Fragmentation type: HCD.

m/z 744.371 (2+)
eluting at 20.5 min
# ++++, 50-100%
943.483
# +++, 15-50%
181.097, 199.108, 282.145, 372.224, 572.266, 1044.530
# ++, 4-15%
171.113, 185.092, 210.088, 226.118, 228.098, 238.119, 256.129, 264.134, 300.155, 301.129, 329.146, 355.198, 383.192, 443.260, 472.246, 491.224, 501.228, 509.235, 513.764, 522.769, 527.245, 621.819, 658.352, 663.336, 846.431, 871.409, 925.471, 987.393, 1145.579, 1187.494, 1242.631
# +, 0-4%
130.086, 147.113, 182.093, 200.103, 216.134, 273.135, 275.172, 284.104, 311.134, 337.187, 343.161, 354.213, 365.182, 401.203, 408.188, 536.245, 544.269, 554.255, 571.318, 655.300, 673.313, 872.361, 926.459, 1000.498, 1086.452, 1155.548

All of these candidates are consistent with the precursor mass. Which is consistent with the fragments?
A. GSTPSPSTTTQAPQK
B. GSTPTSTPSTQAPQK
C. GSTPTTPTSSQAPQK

C
Totals of matched b and y ions: 10 for A, 11 for B and 15 for C.

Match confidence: 0.99
Peak labels: y1-17 130.086, y1 147.113, int. TP-28 171.113, int. TP-18 181.097, int. TP 199.108, int. QA 200.103, int. PQ 226.118, b3-18 228.098, y2 275.172, int. TPT-18 282.145, int. TPT 300.155, b4 343.161, y3-18 354.213, y3-17 355.198, y3 372.224, int. TPTT 401.203, y4 443.260, y9^2+ 472.246, int. PTSSQ 501.228, y10-18^2+ 513.764, y10^2+ 522.769, b6-18 527.245, y5 571.318, int. PTSSQA 572.266, y12^2+ 621.819, y6 658.352, y13-18^2+ 663.336, y8 846.431, y9-18 925.471, y9-17 926.459, y9 943.483, y10 1044.530, y11 1145.579, y12 1242.631